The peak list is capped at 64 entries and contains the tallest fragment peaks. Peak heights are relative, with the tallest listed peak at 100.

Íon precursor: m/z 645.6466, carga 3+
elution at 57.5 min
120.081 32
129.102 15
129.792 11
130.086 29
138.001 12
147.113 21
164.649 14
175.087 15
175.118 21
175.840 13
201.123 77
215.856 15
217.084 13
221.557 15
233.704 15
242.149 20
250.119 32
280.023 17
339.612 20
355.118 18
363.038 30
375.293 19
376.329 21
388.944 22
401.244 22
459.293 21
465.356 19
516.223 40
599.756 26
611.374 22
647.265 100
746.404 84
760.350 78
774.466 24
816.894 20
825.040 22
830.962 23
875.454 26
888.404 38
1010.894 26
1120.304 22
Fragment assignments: 147.113 y1, 459.293 y5, 746.404 y8, 875.454 y9, 516.223 b4, 647.265 b5, 760.350 b6, 888.404 b7, 129.102 y1-H2O, 130.086 y1-NH3
Peptide: RPM(ox)DMLQATEDATGAALK
Conf.: 0.90
Chemical formula: C79H135N23O29S2; Monoisotopic mass: 1933.9237 Da; Error: -3.0 ppm; Backbone bonds with an ion: 8 of 17; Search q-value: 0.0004; Protein: Heterodisulfide reductase (THSYN_16435, A0A2K8U9W9); Protein positions: 499-516; Order taken from the database: R1-D4, A8-T9, D11-T13, G14-L17

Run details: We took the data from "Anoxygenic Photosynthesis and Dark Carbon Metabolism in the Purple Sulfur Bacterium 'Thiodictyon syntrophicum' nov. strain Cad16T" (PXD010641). The sample was obtained from Candidatus Thiodictyon syntrophicum str. Cad16. The digest was prepared with trypsin. Measured on Q Exactive (HCD).